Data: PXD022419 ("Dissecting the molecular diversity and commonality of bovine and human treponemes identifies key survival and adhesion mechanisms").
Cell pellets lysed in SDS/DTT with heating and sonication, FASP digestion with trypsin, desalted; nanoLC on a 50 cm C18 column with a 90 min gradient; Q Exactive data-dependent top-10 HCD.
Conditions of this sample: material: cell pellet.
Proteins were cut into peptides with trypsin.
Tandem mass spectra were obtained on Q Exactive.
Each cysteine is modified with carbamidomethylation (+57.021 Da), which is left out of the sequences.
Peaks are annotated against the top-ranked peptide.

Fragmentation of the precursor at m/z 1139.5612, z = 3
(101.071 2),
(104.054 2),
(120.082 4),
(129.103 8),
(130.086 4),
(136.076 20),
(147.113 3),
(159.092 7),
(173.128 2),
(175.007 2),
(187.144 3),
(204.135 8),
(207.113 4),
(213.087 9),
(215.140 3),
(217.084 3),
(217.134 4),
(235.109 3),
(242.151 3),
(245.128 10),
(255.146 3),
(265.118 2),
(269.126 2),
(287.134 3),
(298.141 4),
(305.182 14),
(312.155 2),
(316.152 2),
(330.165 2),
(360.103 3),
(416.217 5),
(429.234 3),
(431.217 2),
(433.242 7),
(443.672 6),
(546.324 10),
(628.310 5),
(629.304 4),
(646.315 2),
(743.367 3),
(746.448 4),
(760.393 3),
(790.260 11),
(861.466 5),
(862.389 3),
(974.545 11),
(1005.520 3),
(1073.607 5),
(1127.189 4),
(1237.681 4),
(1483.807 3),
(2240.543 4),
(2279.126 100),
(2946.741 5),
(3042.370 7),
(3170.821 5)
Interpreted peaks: y1 +K = 147.113, y2 +G = 204.135, y3 +T = 305.182, y4 +Q = 433.242, y5 +I = 546.324, y7 +TV = 746.448, y8 +D = 861.466, y9 +I = 974.545, y10 +V = 1073.607, b2 +YA = 235.109, y1-H2O = 129.103, y1-NH3 = 130.086, y4-NH3 = 416.217, b6-H2O = 646.315, b7-NH3 = 760.393, a2 = 207.113, int. ANT-H2O = 269.126, int. ANT = 287.134, int. DTV-H2O = 298.141, int. IDT-H2O = 312.155, int. DTV = 316.152, int. IDT = 330.165, int. DED = 360.103, int. VIDT = 429.234, imm(Q) = 101.071, imm(M) = 104.054, imm(F) = 120.082, imm(Y) = 136.076, imm(W) = 159.092
Likeliest peptide: YANTITLPFWPDMSDEDIAYVIDTVIQTGK (confidence 90%)
PTMs: none; Precursor error: +2.5 ppm; Intensity explained: 42%; Cleavages seen: 10 of 29; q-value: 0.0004; Source protein: DegT/DnrJ/EryC1/StrS aminotransferase family protein (spsC, A0A0B7GWZ4); Residues: 354-383; Order not fixed by the main ion series: Y1-A2, N3-Y20, T24-V25